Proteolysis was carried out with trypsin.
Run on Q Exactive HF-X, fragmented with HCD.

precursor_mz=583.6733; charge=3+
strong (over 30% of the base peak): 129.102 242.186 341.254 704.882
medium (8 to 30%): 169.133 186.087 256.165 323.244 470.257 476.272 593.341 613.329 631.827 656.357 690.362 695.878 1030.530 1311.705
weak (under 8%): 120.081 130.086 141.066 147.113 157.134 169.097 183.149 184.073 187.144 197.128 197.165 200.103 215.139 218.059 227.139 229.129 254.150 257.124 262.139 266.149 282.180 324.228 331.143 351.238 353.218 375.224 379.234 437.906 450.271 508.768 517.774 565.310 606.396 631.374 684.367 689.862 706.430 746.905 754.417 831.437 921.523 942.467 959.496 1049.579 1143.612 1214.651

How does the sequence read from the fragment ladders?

The precursor is at m/z 583.6733, its charge is 3+, and its neutral mass is 1747.998 Da.

The y series is read from the C-terminus and starts from water plus a proton (19.018):
y1 147.113: +128.095 = K
y2 262.139: +115.026 = D
y3 375.224: +113.085 = L/I
y4 476.272: +101.048 = T
y5 613.329: +137.057 = H
y6 684.367: +71.038 = A
y7 831.437: +147.070 = F
y8 959.496: +128.059 = Q
y9 1030.530: +71.034 = A
y10 1143.612: +113.082 = L/I
y11 1214.651: +71.039 = A
y12 1311.705: +97.054 = P
Intact peptide (MH+) less the final y ion: 437.30 = an unread stretch

b series, read from the N-terminus, starting from a proton (1.007):
b2 242.186: +241.179 = a gap (could be K + L/I, in either order)
b3 341.254: +99.068 = V
b 606.396: +265.142 = a gap (could be H + K, in either order)

Joining the ladders at b 341.254 and y 1311.705: 97.05 = P

What the steps support is [241.179 Da]VPPALAQFAHTLDK; they leave the rest open. I and L are not distinguished.

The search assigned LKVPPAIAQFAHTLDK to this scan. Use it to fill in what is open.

- LK: calculated 241.179, observed 241.179
The peptide's calculated mass is 1747.998 Da.

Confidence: 99%
Annotated peaks:
147.113 → y1
262.139 → y2
375.224 → y3
476.272 → y4
613.329 → y5
684.367 → y6
831.437 → y7
959.496 → y8
1030.530 → y9
1143.612 → y10
1214.651 → y11
1311.705 → y12
656.357 → y12++
704.882 → y13++
470.257 → y13+++
754.417 → y14++
242.186 → b2
341.254 → b3
606.396 → b6
129.102 → y1-H2O
130.086 → y1-NH3
942.467 → y8-NH3
695.878 → y13-H2O++
323.244 → b3-H2O
324.228 → b3-NH3
351.238 → b7-H2O++
169.097 → int(PA)
169.133 → int(VP-CO)
187.144 → int(TL-CO)
197.128 → int(VP)
200.103 → int(AQ)
215.139 → int(TL)
256.165 → int(AIA)
266.149 → int(PPA)
282.180 → int(PAI)
353.218 → int(PAIA)
379.234 → int(PPAI)
450.271 → int(PPAIA)
120.081 → Imm-F